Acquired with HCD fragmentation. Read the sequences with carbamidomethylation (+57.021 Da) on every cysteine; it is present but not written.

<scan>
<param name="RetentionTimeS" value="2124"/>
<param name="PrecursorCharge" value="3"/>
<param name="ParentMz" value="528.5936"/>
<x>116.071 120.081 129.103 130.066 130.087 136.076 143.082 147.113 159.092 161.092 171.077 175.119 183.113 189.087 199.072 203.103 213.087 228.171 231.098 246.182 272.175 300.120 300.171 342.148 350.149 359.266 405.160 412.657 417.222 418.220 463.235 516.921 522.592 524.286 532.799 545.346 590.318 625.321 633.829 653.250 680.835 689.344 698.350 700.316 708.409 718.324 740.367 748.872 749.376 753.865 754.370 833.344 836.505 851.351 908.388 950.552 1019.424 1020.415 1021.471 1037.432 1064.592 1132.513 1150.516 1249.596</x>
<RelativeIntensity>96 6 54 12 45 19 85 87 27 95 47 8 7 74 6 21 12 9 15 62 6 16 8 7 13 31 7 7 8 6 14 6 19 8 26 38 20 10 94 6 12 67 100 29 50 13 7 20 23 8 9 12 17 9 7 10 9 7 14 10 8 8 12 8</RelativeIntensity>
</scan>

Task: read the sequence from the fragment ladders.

Given a precursor m/z of 528.5936 and a charge of 3+, the neutral mass equals 1582.759 Da.

Reading the y ions from the C-terminus, with water plus a proton (19.018) as the start:
y1 147.113: +128.095 = K
y2 246.182: +99.069 = V
y3 359.266: +113.084 = L/I
y4 545.346: +186.080 = W
y5 708.409: +163.063 = Y
y6 836.505: +128.096 = K
y7 950.552: +114.047 = N
y8 1064.592: +114.040 = N
Taking the last y ion from MH+ leaves 519.17 = a gap (residues unknown)

b series, read from the N-terminus, starting from a proton (1.007):
b2 189.087: +188.080 = tentatively G + M, or S + T, order unknown
b4 405.160: +216.073 = tentatively D + T, or E + S, order unknown

Joining the ladders at b 405.160 and y 1064.592: 115.02 = D

So far the sequence reads {188.080}{216.073}DNNKYWLVK, with masses in place of the unread parts. L is written for L/I.

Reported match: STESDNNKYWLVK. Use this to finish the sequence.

- ST: calculated 188.080, observed 188.080
- ES: calculated 216.075, observed 216.073
The peptide's calculated mass is 1582.763 Da.

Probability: 99%
Fragment ions:
698.350	y11^2
161.092	a2
633.829	y10^2
147.113	y1
189.087	b2
689.344	y11-H2O^2
246.182	y2
129.103	y1-H2O
708.409	y5
171.077	b2-H2O
130.087	y1-NH3
545.346	y4
359.266	y3
159.092	immonium W
532.799	y8^2
749.376	y12^2 13C
203.103	internal-TE-CO
590.318	y9^2
748.872	y12^2
522.592	precursor-H2O^3
136.076	immonium Y
836.505	y6
300.120	b3-H2O
231.098	internal-TE
463.235	internal-YWL
350.149	internal-YW
213.087	internal-TE-H2O
625.321	y10-NH3^2
950.552	y7
228.171	y2-H2O
300.171	internal-WL
524.286	y8-NH3^2
1064.592	y8
405.160	b4
740.367	y12-NH3^2
272.175	internal-WL-CO